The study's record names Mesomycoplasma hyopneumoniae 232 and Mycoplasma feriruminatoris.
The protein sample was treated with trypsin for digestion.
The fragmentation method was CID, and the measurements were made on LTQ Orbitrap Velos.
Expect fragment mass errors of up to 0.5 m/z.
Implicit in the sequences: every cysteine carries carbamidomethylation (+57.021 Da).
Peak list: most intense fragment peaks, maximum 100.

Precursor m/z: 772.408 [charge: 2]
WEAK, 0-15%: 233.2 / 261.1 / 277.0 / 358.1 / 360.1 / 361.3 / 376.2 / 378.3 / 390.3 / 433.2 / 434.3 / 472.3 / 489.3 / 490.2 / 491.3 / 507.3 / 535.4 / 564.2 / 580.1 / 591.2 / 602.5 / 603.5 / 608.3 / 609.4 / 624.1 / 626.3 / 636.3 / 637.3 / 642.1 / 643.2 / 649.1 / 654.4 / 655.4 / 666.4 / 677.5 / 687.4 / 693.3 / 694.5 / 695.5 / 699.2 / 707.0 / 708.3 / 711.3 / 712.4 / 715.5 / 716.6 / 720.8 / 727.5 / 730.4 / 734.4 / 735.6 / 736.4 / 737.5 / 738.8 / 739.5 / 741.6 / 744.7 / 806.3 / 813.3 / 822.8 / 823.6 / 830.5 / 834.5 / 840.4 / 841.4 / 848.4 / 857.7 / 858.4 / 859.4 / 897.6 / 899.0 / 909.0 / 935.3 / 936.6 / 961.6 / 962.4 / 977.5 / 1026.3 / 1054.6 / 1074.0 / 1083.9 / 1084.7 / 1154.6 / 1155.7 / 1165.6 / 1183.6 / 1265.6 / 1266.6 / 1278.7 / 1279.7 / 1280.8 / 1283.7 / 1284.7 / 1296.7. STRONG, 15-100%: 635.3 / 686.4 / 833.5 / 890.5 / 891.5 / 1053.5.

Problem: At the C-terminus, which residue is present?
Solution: The residue is lysine (K).

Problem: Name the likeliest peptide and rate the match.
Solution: LFETYGFPVELTK
Probability: 99%

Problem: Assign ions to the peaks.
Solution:
490.2  y4
686.4  y6
833.5  y7
890.5  y8
1053.5  y9
1154.6  y10
1283.7  y11
261.1  b2
390.3  b3
491.3  b4
654.4  b5
711.3  b6
858.4  b7
1296.7  b11
1265.6  y11-H2O
693.3  b6-H2O
840.4  b7-H2O
233.2  a2
626.3  a5
655.4  b5 isotope
687.4  y6 isotope
694.5  b6-H2O isotope
712.4  b6 isotope
834.5  y7 isotope
841.4  b7-H2O isotope
859.4  b7 isotope
891.5  y8 isotope
1155.7  y10 isotope
1284.7  y11 isotope

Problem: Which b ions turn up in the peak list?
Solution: b2, b3, b4, b5, b6, b7 and b11.

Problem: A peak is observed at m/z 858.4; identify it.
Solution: Assignment for m/z 858.4: b7, i.e. the first 7 residues (LFETYGF), charge 1+.

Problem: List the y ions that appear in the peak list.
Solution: y4, y6, y7, y8, y9, y10 and y11.

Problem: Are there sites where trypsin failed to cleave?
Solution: None present.